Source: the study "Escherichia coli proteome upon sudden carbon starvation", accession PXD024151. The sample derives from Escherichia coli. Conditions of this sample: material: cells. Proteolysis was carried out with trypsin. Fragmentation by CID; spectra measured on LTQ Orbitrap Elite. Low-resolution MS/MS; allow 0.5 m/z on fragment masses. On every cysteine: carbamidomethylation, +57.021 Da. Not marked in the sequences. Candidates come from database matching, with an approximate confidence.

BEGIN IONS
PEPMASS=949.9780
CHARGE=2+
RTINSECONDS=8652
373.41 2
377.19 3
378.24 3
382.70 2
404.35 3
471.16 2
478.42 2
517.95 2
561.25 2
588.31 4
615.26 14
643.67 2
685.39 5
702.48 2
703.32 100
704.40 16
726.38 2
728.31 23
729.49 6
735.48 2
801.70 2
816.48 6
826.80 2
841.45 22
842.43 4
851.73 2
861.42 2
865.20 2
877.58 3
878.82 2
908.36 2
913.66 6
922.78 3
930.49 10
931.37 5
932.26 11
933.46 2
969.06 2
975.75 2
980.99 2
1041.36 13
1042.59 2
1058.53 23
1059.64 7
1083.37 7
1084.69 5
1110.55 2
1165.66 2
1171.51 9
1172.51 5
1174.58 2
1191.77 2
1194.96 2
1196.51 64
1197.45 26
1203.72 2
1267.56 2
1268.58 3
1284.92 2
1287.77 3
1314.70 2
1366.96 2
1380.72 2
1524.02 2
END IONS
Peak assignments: 377.19 -> y3 | 478.42 -> y4 | 588.31 -> y5-18 | 615.26 -> b5 | 685.39 -> y6-18 | 703.32 -> y6 | 704.40 -> y6 13C | 728.31 -> b6 | 729.49 -> b6 13C | 816.48 -> y7 | 841.45 -> b7 | 842.43 -> b7 13C | 930.49 -> y8 | 931.37 -> y8 13C | 1058.53 -> y9 | 1059.64 -> y9 13C | 1083.37 -> b9 | 1171.51 -> y10 | 1172.51 -> y10 13C | 1196.51 -> b10 | 1197.45 -> b10 13C
Peptide: (pyro)-QMADWLIQNIPQTTEK 99%
Modified residues: cyclisation to pyroglutamate on the N-terminus; Elemental formula: C84H131N21O27S; Precursor error: +9.0 ppm; Bonds covered: 8 of 15; Source protein: Protein YciE (yciE, P21363); Organism: Escherichia coli; Measured neutral mass: 1897.941 Da; Stretches of unproven order: Q1-W5, P11-Q12, T14-K16